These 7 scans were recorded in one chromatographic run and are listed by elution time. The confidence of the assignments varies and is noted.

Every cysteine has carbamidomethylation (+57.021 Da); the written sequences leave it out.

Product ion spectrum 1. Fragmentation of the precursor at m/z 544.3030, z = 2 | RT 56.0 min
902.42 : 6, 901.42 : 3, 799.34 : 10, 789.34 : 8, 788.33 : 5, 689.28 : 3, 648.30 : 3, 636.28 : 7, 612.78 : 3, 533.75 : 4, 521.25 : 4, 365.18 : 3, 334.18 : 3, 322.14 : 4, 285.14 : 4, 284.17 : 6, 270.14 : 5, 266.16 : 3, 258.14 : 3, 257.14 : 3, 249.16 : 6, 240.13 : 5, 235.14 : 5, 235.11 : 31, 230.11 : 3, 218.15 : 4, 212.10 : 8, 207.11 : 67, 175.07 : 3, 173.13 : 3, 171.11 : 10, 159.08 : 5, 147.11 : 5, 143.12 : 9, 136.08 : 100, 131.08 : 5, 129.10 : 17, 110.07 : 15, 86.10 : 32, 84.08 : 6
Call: unassigned

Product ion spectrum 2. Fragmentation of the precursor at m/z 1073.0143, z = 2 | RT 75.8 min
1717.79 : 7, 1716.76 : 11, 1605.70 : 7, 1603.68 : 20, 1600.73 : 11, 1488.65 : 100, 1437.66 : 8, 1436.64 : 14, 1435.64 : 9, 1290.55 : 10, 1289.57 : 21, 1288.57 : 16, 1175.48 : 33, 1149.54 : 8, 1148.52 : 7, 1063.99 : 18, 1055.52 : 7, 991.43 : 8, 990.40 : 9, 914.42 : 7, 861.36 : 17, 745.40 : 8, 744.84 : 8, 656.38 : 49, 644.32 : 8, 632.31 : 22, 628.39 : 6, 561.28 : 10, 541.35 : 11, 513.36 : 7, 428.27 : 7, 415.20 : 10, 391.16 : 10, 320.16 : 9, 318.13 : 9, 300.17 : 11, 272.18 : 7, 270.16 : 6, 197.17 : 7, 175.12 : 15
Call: KIWLDPNECNEIANANSR via the M+1 peak - very likely, 90%
Explained peaks: 175.12 (y1 +R); 561.28 (y5); 632.31 (y6 +A); 745.40 (y7 +I); 1148.52 (y10 +CNE); 1488.65 (y13 +PNE); 744.84 (y13^2); 1603.68 (y14 +D); 1716.76 (y15 +L); 428.27 (b3 +KIW); 541.35 (b4 +L); 656.38 (b5 +D); 513.36 (a4); 628.39 (a5); 1063.99 (p-NH3^2); 272.18 (internal IW-CO); 300.17 (internal IW); 415.20 (internal WLD)

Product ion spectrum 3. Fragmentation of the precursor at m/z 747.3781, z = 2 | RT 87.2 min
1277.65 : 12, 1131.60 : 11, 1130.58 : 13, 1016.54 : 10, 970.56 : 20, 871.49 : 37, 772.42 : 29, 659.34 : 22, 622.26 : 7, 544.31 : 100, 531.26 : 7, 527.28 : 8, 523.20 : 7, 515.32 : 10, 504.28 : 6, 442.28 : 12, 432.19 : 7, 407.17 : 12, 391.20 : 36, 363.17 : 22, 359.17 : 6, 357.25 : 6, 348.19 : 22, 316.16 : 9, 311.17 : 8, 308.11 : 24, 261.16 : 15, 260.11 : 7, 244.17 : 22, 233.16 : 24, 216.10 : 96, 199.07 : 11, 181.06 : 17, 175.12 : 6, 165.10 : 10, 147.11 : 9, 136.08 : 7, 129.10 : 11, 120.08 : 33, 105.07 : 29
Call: SQFCVVLDPVNSK via the M+1 peak - near certain, 99%
Explained peaks: 147.11 (y1 +K); 348.19 (y3 +NS); 544.31 (y5 +PV); 659.34 (y6 +D); 772.42 (y7 +L); 871.49 (y8 +V); 970.56 (y9 +V); 1130.58 (y10 +C); 1277.65 (y11 +F); 216.10 (b2 +SQ); 363.17 (b3 +F); 523.20 (b4 +C); 622.26 (b5 +V); 129.10 (y1-H2O); 527.28 (y5-NH3); 199.07 (b2-NH3); 260.11 (internal CV); 308.11 (internal FC); 311.17 (internal PVN); 359.17 (internal CVV); 407.17 (internal FCV); 120.08 (immonium F)

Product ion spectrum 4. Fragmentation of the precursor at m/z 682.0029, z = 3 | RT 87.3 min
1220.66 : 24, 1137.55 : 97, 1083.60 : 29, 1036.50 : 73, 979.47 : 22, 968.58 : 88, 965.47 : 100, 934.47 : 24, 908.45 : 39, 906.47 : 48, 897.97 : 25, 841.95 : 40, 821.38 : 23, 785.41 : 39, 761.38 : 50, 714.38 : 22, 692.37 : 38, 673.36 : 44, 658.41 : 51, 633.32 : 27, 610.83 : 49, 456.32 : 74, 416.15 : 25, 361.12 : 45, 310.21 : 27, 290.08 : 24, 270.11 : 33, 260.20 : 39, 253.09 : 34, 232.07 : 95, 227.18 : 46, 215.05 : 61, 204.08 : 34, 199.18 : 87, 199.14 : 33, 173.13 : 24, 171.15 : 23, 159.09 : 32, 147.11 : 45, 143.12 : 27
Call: ACELWYHDPNVTTPVLK via the M+1 peak - near certain, 99%
Explained peaks: 147.11 (y1 +K); 260.20 (y2 +L); 456.32 (y4 +PV); 658.41 (y6 +TT); 968.58 (y9 +PNV); 1083.60 (y10 +D); 1220.66 (y11 +H); 610.83 (y11^2); 692.37 (y12^2 +Y); 785.41 (y13^2 +W); 841.95 (y14^2 +L); 906.47 (y15^2 +E); 232.07 (b2 +AC); 361.12 (b3 +E); 897.97 (y15-NH3^2); 204.08 (a2); 253.09 (internal HD); 290.08 (internal CE); 310.21 (internal PVL); 416.15 (internal YHD); 159.09 (immonium W)

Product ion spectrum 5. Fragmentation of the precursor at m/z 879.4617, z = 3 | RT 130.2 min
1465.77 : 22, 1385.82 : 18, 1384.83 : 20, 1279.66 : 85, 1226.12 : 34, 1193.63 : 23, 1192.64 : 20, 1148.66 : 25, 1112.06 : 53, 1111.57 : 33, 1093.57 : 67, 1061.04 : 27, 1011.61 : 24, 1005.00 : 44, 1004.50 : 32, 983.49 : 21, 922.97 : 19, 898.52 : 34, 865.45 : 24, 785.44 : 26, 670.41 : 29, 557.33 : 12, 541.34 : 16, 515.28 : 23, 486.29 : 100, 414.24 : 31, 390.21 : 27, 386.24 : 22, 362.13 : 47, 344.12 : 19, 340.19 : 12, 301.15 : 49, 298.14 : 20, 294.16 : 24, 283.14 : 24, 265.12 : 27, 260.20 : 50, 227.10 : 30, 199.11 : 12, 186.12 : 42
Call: GKDITLYQCNFFHLLDLAPELK via the M+1 peak - near certain, 99%
Explained peaks: 260.20 (y2 +LK); 486.29 (y4 +PE); 557.33 (y5 +A); 670.41 (y6 +L); 785.44 (y7 +D); 898.52 (y8 +L); 1011.61 (y9 +L); 1148.66 (y10 +H); 922.97 (y15^2); 1004.50 (y16^2 +Y); 1061.04 (y17^2 +L); 1111.57 (y18^2 +T); 186.12 (b2 +GK); 301.15 (b3 +D); 414.24 (b4 +I); 515.28 (b5 +T); 283.14 (b3-H2O); 199.11 (b4-NH3^2); 386.24 (a4); 227.10 (internal PE); 298.14 (internal APE); 340.19 (internal PEL); 1005.00 (y16^2 isotope); 1112.06 (y18^2 isotope)

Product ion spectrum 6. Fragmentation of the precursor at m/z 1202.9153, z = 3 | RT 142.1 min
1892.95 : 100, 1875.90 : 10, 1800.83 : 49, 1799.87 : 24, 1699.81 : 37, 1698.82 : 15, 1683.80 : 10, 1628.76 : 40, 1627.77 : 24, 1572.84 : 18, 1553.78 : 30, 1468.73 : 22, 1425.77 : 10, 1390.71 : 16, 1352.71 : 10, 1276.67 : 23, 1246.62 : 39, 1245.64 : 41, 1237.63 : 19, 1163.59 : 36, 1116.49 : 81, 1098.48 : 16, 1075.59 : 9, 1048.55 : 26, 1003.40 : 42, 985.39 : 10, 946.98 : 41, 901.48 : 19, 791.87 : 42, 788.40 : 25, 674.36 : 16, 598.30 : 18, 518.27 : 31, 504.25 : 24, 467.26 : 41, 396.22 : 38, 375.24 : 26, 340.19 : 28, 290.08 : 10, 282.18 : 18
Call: LGVCEGEEEIPIANAMPLEYNLDFLNGVSFHK via the M+1 peak - very likely, 90%
Explained peaks: 518.27 (y4); 674.36 (y6 +GV); 788.40 (y7 +N); 901.48 (y8 +L); 1048.55 (y9 +F); 1163.59 (y10 +D); 1276.67 (y11 +L); 1390.71 (y12 +N); 1553.78 (y13 +Y); 1892.95 (y16 +PLE); 946.98 (y16^2); 1245.64 (y22^2); 1003.40 (b9); 1116.49 (b10 +I); 1875.90 (y16-NH3); 985.39 (b9-H2O); 1098.48 (b10-H2O); 282.18 (internal PIA); 290.08 (internal CE); 340.19 (internal EIP); 396.22 (internal PIAN); 467.26 (internal PIANA); 598.30 (internal PIANAM)

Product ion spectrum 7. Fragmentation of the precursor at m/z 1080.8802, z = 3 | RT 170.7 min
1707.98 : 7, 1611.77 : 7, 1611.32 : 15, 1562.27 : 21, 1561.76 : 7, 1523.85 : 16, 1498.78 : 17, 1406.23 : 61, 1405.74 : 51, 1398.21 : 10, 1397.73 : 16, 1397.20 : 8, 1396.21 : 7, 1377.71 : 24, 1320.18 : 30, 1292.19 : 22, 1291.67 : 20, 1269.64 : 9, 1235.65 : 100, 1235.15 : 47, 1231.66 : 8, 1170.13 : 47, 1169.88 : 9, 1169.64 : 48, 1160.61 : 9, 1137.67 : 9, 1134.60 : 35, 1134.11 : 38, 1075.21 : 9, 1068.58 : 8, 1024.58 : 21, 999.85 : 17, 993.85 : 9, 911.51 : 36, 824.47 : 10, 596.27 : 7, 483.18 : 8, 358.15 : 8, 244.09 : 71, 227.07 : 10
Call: DQWGNGLMAMEDALALEKEILSSLQALHR via the M+1 peak - likely, 65%; DQWGN[Deamidated]GLMAMEDALALEKEILSSLQALHR - long shot, 30%
Either deamidation, or the instrument picked a heavier isotope.
Explained peaks for the first candidate: 824.47 (y7); 911.51 (y8 +S); 1024.58 (y9 +L); 1137.67 (y10 +I); 1523.85 (y13 +EKE); 1707.98 (y15 +AL); 1068.58 (y19^2); 1134.11 (y20^2 +M); 1169.64 (y21^2 +A); 1235.15 (y22^2 +M); 1291.67 (y23^2 +L); 1320.18 (y24^2 +G); 1405.74 (y26^2 +GN); 1498.78 (y27^2 +W); 244.09 (b2 +DQ); 1160.61 (y21-H2O^2); 1397.20 (y26-NH3^2); 227.07 (b2-NH3); 358.15 (internal WGN); 1235.65 (y22^2 isotope)

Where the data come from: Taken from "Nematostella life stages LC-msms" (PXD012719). This one is from Nematostella vectensis. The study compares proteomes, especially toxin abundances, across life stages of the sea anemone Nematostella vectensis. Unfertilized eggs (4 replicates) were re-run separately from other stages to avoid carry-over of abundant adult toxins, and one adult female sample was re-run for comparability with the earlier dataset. Digestion of the proteins employed trypsin. Peptides were fragmented with HCD and the spectra were recorded on Q Exactive.